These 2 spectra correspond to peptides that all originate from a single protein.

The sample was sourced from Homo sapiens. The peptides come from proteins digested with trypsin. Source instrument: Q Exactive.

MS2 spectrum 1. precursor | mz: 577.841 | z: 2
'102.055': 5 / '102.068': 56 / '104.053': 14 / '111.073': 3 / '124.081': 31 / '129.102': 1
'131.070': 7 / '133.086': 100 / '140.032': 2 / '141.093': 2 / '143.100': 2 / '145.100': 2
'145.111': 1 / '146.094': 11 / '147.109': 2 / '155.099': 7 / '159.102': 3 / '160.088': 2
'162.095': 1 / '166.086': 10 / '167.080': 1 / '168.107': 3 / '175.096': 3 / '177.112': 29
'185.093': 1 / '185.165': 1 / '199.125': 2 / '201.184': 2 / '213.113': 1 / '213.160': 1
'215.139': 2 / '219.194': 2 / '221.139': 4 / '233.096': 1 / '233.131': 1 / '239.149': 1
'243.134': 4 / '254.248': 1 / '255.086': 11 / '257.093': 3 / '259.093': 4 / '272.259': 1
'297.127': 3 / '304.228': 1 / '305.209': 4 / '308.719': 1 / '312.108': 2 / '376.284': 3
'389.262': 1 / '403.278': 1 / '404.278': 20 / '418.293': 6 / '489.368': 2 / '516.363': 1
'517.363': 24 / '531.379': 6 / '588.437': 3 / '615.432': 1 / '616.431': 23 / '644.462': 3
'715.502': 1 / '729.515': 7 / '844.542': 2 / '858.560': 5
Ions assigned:
m/z 166.086: y1
m/z 297.127: y2
m/z 404.278: b1
m/z 517.363: b2
m/z 616.431: b3
m/z 729.515: b4
m/z 858.560: b5
m/z 376.284: a1
m/z 489.368: a2
m/z 588.437: a3
m/z 102.055: imm. E
m/z 104.053: imm. M
m/z 305.209: cleaved tag
Possible peptides:
1. [iTRAQ8plex]-VLVLEMF, probability 98%

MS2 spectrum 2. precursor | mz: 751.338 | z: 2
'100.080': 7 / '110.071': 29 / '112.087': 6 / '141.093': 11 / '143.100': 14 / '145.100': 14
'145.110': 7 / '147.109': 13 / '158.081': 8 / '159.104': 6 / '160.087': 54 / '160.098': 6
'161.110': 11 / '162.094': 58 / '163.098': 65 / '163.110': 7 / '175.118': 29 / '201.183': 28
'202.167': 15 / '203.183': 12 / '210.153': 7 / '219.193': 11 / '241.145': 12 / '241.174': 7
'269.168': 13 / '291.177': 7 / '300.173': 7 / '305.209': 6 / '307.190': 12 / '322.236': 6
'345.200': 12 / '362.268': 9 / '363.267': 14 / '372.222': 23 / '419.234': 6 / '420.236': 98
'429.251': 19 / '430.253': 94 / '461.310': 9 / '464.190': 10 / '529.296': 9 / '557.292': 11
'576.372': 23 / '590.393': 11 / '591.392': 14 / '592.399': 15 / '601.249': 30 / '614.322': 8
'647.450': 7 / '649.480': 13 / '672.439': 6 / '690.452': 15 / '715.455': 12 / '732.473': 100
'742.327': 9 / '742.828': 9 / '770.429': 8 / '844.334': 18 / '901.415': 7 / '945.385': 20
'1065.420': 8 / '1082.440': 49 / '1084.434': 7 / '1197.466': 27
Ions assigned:
m/z 175.118: y1
m/z 464.190: y3
m/z 601.249: y4
m/z 844.334: y7
m/z 945.385: y8
m/z 1082.440: y9
m/z 420.236: b1
m/z 557.292: b2
m/z 1065.420: y9-17
m/z 529.296: a2
m/z 742.327: p-18^2
m/z 742.828: p-17^2
m/z 110.071: imm. H
m/z 112.087: imm. R-17
m/z 305.209: cleaved tag
Possible peptides:
1. [iTRAQ8plex]-DHTGGEHC[Carbamidomethyl]ER, probability 99%

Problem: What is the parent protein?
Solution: Laminin subunit beta-2 (LAMB2, P55268).